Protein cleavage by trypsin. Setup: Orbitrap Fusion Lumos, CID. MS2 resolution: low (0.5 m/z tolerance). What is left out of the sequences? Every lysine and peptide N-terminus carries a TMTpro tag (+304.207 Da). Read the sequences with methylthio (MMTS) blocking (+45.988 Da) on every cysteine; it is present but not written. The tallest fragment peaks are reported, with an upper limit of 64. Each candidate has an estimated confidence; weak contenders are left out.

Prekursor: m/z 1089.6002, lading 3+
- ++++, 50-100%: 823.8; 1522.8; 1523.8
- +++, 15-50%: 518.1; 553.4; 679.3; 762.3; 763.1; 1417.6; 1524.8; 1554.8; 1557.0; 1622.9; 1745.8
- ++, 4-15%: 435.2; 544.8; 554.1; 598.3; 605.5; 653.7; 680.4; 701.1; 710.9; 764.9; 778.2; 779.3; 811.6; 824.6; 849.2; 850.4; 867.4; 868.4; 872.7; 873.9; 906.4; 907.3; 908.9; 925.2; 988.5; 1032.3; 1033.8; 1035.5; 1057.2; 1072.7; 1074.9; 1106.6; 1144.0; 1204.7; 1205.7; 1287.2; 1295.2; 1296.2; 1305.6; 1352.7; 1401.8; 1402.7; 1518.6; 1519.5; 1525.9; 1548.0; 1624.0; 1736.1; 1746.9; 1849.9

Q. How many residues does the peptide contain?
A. Its length is 25 residues.

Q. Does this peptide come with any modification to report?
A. None to report.

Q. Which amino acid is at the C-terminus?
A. Arginine (R)

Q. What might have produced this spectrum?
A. ASTDVAGQAVTINLVPTEEQAKPYR
Confidence: firm

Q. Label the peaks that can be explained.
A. 435.2 is y(3); 867.4 is y(4); 598.3 is y(7)^2; 1522.8 is y(10); 762.3 is y(10)^2; 811.6 is y(11)^2; 925.2 is y(13)^2; 1032.3 is y(15)^2; 1295.2 is y(21)^2; 1402.7 is y(23)^2; 679.3 is b(4); 778.2 is b(5); 906.4 is b(7); 553.4 is b(9)^2; 1204.7 is b(10); 1305.6 is b(11); 823.8 is b(14)^2; 1072.7 is y(16)-H2O^2; 1401.8 is b(12)-NH3; 701.1 is b(12)-H2O^2; 680.4 is b(4) iso1

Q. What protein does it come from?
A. Inactive tyrosine-protein kinase PEAK1 (PEAK1, Q9H792), residues 439 to 463.